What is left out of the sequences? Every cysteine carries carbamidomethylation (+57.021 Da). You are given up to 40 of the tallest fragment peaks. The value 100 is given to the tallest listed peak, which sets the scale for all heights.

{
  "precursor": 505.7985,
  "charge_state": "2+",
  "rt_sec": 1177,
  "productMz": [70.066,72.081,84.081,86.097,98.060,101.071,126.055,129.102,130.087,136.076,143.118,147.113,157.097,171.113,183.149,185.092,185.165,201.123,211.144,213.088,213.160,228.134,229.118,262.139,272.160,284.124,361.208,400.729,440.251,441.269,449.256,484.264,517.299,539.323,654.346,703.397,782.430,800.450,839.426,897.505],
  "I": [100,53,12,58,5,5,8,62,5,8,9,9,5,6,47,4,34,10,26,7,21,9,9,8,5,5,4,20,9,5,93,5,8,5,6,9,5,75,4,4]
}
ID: LPPSVGVVDK 99%
Mods: none; Elemental formula: C46H79N11O14; Calculated mass: 1009.5808 Da; Mass error: +1.6 ppm; Explained intensity: 79%; Backbone bonds with an ion: 7 of 9; Organism: Homo sapiens; Observed mass: 1009.582 Da
Peaks accounted for: 147.11 (y1), 262.14 (y2), 361.21 (y3), 517.30 (y5), 703.40 (y7), 800.45 (y8), 400.73 (y8^2), 897.51 (y9), 449.26 (y9^2), 211.14 (b2), 129.10 (y1-H2O), 130.09 (y1-NH3), 440.25 (y9-H2O^2), 183.15 (a2), 157.10 (internal VG), 185.09 (internal PS), 539.32 (internal PSVGVV), 70.07 (imm(P)), 72.08 (imm(V)), 84.08 (imm(K-NH3)), 86.10 (imm(L/I))

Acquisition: Organism(s): Homo sapiens. Sample conditions: run type: fraction series; strain: Hep3B; material: cells; health: hepatocellular carcinoma; method: Q Exactive, data-dependent LC-MS/MS; fraction: fraction 2. MS/MS fragmentation: HCD.